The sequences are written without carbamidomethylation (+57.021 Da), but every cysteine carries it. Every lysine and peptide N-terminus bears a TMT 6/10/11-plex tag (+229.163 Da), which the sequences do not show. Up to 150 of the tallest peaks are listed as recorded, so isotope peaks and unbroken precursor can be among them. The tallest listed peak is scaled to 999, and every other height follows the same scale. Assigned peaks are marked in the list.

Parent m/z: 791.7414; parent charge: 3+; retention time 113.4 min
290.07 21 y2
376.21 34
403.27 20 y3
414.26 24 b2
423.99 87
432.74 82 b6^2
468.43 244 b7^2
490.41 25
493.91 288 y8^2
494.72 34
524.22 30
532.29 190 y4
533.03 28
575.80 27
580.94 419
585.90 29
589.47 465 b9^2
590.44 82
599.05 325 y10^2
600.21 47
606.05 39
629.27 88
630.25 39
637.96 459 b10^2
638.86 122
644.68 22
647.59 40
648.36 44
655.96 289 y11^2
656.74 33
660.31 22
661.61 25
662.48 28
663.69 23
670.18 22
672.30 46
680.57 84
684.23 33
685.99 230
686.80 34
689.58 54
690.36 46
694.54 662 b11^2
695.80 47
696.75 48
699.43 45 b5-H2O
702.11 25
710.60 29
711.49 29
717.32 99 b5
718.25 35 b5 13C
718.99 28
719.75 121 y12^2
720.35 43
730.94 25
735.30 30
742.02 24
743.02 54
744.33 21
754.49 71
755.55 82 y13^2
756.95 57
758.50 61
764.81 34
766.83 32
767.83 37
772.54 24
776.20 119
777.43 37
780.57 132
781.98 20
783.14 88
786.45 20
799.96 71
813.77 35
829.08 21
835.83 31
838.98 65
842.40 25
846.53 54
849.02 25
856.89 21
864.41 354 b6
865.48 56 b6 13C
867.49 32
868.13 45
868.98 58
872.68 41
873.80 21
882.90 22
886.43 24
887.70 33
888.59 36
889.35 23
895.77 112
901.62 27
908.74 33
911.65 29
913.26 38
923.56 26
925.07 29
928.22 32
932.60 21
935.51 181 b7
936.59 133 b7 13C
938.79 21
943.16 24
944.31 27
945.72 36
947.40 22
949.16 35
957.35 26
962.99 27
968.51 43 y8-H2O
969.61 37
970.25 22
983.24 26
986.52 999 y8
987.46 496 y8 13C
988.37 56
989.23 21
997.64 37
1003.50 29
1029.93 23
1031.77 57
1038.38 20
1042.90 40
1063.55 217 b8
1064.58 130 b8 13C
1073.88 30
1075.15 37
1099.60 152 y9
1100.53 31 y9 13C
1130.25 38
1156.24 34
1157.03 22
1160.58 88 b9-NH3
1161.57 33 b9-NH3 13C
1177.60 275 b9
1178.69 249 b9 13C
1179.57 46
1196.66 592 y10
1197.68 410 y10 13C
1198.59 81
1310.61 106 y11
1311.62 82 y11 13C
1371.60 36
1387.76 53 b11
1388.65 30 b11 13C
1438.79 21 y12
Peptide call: ALESSFAQNPLPLDEELDR, 0.99
Modifications: only the fixed ones
Mass error: -1.6 ppm
Explained intensity: 62%
Backbone bonds with an ion: 11 of 18
Protein: Zinc fingers and homeoboxes protein 3 (ZHX3, Q9H4I2)
Protein positions: 626-644
Taxon: Homo sapiens

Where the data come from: Origin (species): Homo sapiens. Sample details: fraction: 17. Enzyme: trypsin. The fragmentation method was CID, and the measurements were made on Orbitrap Fusion Lumos. Fragment tolerance: 0.5 m/z.